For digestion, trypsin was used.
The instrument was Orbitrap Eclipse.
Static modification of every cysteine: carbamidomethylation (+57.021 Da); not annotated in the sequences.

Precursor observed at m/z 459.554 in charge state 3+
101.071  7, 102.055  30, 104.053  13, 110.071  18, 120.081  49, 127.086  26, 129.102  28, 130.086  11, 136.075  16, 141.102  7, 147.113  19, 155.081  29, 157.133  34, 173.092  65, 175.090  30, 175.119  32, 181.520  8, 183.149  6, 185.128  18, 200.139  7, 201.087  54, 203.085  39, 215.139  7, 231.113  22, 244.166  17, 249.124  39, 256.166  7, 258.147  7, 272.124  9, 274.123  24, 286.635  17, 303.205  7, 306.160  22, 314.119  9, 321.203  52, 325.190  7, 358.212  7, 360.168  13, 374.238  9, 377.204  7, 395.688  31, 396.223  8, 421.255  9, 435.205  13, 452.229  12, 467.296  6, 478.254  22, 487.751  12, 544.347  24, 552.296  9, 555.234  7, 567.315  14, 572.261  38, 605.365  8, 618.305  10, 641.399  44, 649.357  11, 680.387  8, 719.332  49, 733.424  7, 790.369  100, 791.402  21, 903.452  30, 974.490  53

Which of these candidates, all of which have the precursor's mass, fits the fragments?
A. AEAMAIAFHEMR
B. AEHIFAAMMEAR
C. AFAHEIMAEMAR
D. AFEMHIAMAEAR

AEAMAIAFHEMR, candidate A.

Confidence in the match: 0.99
Peak assignments:
175.119: y1 +R
306.160: y2 +M
435.205: y3 +E
572.261: y4 +H
286.635: y4(2+)
719.332: y5 +F
360.168: y5(2+)
790.369: y6 +A
395.688: y6(2+)
903.452: y7 +I
452.229: y7(2+)
974.490: y8 +A
487.751: y8(2+)
201.087: b2 +AE
272.124: b3 +A
555.234: y4-17
173.092: a2
157.133: internal-AI-28
175.090: internal-AM-28
185.128: internal-AI
203.085: internal-AM
256.166: internal-AIA
274.123: internal-AMA
102.055: E immonium
104.053: M immonium
110.071: H immonium
120.081: F immonium